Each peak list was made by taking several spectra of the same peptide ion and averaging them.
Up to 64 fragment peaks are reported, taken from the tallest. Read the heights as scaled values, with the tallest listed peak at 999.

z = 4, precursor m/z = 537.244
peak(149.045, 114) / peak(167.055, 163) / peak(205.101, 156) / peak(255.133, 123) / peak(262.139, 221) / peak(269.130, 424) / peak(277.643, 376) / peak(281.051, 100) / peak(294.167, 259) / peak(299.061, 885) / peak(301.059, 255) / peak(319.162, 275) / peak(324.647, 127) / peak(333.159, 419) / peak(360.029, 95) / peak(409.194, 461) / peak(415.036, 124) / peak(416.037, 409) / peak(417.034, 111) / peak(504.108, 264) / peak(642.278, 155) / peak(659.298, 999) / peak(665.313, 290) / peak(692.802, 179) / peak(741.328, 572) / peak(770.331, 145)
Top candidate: RHN[+0.9840]QQPTETEHQPGNEDK - probable, 90%
Modifications: deamidation on N3
Formula: C86H132N30O35
Calculated mass: 2144.9471 Da
Share of listed intensity explained: 57%
Bonds covered: 8 of 17
Residues whose order the peaks leave open: R1-H2, E8-Q12, P13-E16, D17-K18
Identified fragments:
peak(149.045, 114) (unknown) / peak(167.055, 163) (unknown) / peak(205.101, 156) (b3^2) / peak(255.133, 123) (unknown) / peak(262.139, 221) (y2) / peak(269.130, 424) (b4^2) / peak(277.643, 376) (unknown) / peak(281.051, 100) (unknown) / peak(294.167, 259) (b2) / peak(299.061, 885) (unknown) / peak(301.059, 255) (unknown) / peak(319.162, 275) (unknown) / peak(324.647, 127) (b5-NH3^2) / peak(333.159, 419) (b5^2) / peak(360.029, 95) (unknown) / peak(409.194, 461) (b3) / peak(415.036, 124) (unknown) / peak(416.037, 409) (unknown) / peak(417.034, 111) (unknown) / peak(504.108, 264) (unknown) / peak(642.278, 155) (y11^2) / peak(659.298, 999) (y6) / peak(665.313, 290) (b5) / peak(692.802, 179) (y12^2) / peak(741.328, 572) (y13^2) / peak(770.331, 145) (y7-NH3)

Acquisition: Material from Escherichia coli was analysed. Fragmentation | HCD.